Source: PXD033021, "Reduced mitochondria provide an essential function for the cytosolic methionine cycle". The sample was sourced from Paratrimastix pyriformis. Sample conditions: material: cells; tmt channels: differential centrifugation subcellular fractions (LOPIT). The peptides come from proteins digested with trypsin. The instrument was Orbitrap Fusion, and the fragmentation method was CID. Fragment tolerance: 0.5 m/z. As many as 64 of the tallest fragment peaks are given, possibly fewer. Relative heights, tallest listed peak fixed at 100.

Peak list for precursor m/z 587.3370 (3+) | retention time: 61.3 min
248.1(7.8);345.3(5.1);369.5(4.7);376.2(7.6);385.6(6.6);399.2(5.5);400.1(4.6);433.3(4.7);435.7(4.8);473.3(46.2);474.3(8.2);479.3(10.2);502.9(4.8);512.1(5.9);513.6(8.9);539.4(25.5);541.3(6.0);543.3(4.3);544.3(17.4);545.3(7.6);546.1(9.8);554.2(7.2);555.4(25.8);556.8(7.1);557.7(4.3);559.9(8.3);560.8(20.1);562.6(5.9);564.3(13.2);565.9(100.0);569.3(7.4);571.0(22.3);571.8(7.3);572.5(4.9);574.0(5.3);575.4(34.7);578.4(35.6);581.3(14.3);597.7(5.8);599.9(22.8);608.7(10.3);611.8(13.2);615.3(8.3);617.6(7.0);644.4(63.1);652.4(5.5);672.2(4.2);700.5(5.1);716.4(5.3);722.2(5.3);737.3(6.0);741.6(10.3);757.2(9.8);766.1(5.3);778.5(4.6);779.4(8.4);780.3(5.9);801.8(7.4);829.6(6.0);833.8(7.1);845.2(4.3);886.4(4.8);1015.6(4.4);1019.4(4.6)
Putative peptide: [+229.1629]-LAEQQASSTAAPK[+229.1629]
Match probability: 90%
Not ruled out: none
Modifications: a TMT 6/10/11-plex tag on the N-terminus and a TMT 6/10/11-plex tag on K13 | Elemental formula: C70[13C]8H132N18[15N]2O25 | Calculated monoisotopic mass: 1758.9882 Da | Cleavages seen: 8 of 12 | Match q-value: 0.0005 | Protein match: DnaJ subfamily C member 2 (PAPYR_7162, A0ABQ8UIU4) | Protein's organism: Paratrimastix pyriformis | Measured neutral mass: 1758.989 Da | Order not shown by the fragments: L1-E3, Q4-A6
Ions assigned:
248.1(7.8) [?];345.3(5.1) [?];369.5(4.7) [?];376.2(7.6) [y1];385.6(6.6) [?];399.2(5.5) [?];400.1(4.6) [?];433.3(4.7) [?];435.7(4.8) [b6++];473.3(46.2) [y2];474.3(8.2) [y2 isotope];479.3(10.2) [b7++];502.9(4.8) [?];512.1(5.9) [?];513.6(8.9) [b8-H2O++];539.4(25.5) [?];541.3(6.0) [?];543.3(4.3) [b3];544.3(17.4) [y3];545.3(7.6) [?];546.1(9.8) [?];554.2(7.2) [?];555.4(25.8) [?];556.8(7.1) [?];557.7(4.3) [?];559.9(8.3) [?];560.8(20.1) [?];562.6(5.9) [?];564.3(13.2) [b9-H2O++];565.9(100.0) [?];569.3(7.4) [?];571.0(22.3) [?];571.8(7.3) [?];572.5(4.9) [?];574.0(5.3) [?];575.4(34.7) [?];578.4(35.6) [?];581.3(14.3) [prec-H2O+++];597.7(5.8) [?];599.9(22.8) [b10-H2O++];608.7(10.3) [b10++];611.8(13.2) [?];615.3(8.3) [y4];617.6(7.0) [?];644.4(63.1) [b11++];652.4(5.5) [?];672.2(4.2) [?];700.5(5.1) [?];716.4(5.3) [y5];722.2(5.3) [?];737.3(6.0) [?];741.6(10.3) [?];757.2(9.8) [?];766.1(5.3) [?];778.5(4.6) [?];779.4(8.4) [?];780.3(5.9) [?];801.8(7.4) [?];829.6(6.0) [?];833.8(7.1) [?];845.2(4.3) [?];886.4(4.8) [?];1015.6(4.4) [?];1019.4(4.6) [?]